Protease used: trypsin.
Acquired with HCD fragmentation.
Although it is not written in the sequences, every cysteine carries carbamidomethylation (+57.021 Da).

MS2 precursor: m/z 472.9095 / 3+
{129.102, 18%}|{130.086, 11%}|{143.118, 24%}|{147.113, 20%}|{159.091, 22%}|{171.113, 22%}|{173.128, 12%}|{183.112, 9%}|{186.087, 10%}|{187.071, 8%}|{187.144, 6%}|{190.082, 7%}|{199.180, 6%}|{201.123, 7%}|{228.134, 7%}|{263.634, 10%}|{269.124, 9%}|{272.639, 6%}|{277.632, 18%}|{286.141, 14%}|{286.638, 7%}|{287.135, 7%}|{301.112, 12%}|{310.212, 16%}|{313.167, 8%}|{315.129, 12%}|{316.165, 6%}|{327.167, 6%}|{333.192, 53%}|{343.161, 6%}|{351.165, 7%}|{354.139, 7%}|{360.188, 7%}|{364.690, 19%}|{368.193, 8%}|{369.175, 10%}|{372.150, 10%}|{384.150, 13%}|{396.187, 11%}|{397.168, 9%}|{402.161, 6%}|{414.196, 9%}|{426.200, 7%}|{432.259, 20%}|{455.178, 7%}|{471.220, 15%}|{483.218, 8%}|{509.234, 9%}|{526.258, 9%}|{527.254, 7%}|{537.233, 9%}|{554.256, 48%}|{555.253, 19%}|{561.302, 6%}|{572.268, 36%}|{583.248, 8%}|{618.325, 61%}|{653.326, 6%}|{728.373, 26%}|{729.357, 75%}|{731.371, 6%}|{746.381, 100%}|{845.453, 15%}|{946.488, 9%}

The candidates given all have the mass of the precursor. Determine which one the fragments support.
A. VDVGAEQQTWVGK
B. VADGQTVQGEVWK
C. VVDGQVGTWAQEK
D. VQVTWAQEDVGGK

B: VADGQTVQGEVWK. Ion matches (b and y): 1 for A, 12 for B, 1 for C and 2 for D.

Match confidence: 0.99
Matched peaks:
  129.102 y(1)-H2O
  130.086 y(1)-NH3
  143.118 a(2)
  147.113 y(1)
  159.091 imm. W
  171.113 b(2)
  173.128 internal TV-CO
  183.112 internal TV-H2O
  186.087 internal GQ
  187.071 internal AD
  201.123 internal TV
  228.134 internal VQ
  269.124 internal GQT-H2O
  272.639 y(4)-NH3²⁺
  286.141 b(3)
  287.135 internal GQT
  301.112 internal DGQ
  315.129 internal QGE
  316.165 y(2)-NH3
  333.192 y(2)
  343.161 b(4)
  364.690 y(6)-H2O²⁺
  372.150 internal ADGQ
  402.161 internal DGQT
  414.196 internal VQGE
  432.259 y(3)
  471.220 b(5)
  554.256 b(6)-H2O
  561.302 y(4)
  572.268 b(6)
  618.325 y(5)
  653.326 b(7)-H2O
  728.373 y(6)-H2O
  729.357 y(6)-NH3
  746.381 y(6)
  845.453 y(7)